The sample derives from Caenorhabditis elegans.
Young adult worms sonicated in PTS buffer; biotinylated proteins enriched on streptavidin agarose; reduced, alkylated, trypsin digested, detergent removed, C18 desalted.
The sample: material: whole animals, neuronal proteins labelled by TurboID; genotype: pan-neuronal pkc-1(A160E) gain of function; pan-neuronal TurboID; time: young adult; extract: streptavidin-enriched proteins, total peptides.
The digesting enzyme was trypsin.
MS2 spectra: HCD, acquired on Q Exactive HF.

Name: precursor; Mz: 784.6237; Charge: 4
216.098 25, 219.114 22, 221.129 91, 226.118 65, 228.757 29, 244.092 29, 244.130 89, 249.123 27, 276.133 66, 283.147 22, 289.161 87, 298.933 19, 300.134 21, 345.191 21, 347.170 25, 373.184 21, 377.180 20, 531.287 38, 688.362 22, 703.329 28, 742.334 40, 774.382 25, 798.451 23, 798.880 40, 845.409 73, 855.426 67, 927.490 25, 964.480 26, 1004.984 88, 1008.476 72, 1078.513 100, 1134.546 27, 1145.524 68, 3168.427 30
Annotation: 216.098: internal-DQ-CO; 219.114: internal-AF; 221.129: internal-TF-CO; 226.118: b3-H2O; 244.092: internal-DQ; 244.130: b3; 249.123: internal-TF; 276.133: internal-FQ; 289.161: y2; 347.170: internal-FQA; 373.184: b4-H2O; 377.180: internal-TFQ; 531.287: y4; 703.329: y6; 742.334: y13(2+); 774.382: y7; 798.880: y14(2+); 845.409: y8; 855.426: y15(2+); 1004.984: y18(2+); 1008.476: y9; 1078.513: y19(2+); 1145.524: y10
Likeliest peptide: AATFQAFDQFGNQLLNSHHYAAGDIENR 90%
PTMs: none
Formula: C138H199N41O44
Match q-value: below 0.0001
From protein: Spectrin alpha chain (spc-1, Q21408)
Order not fixed by the main ion series: A1-T3, F4-Q9, G11-Q13, N16-H18, G23-D24, I25-E26, N27-R28